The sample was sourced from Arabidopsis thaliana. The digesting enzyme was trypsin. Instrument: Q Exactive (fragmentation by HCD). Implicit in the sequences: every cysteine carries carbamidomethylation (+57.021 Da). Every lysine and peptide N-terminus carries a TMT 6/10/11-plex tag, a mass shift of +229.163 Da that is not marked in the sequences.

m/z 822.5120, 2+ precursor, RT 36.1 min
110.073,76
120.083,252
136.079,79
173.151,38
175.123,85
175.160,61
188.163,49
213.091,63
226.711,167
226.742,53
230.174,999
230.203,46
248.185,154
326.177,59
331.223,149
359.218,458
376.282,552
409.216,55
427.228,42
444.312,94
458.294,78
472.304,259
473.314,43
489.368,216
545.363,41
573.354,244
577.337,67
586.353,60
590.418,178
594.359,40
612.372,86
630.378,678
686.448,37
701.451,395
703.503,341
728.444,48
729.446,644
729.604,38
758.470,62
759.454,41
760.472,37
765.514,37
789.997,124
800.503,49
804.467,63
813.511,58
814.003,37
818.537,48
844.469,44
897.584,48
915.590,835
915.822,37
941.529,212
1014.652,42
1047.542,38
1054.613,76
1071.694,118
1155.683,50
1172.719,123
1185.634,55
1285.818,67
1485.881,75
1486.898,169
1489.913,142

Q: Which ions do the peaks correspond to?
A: 376.282 -> y1, 489.368 -> y2, 590.418 -> y3, 703.503 -> y4, 818.537 -> y5, 915.590 -> y6, 458.294 -> y6++, 1014.652 -> y7, 1172.719 -> y9, 1285.818 -> y10, 359.218 -> b1, 472.304 -> b2, 573.354 -> b3, 630.378 -> b4, 729.446 -> b5, 941.529 -> b7, 1054.613 -> b8, 897.584 -> y6-H2O, 612.372 -> b4-H2O, 331.223 -> a1, 444.312 -> a2, 545.363 -> a3, 701.451 -> a5, 813.511 -> precursor-H2O++, 814.003 -> precursor-NH3++, 213.091 -> PD internal, 326.177 -> PDL internal, 427.228 -> PDLT internal, 230.174 -> cleaved tag, 473.314 -> b2 iso1

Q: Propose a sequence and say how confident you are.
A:
1) ELTGVPDLTLK, probability 0.99

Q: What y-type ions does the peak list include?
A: y1, y2, y3, y4, y5, y6, y7, y9 and y10.

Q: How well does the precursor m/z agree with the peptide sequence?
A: Computed m/z 822.5028, giving +11.1 ppm error.

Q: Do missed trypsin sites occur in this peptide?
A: Zero.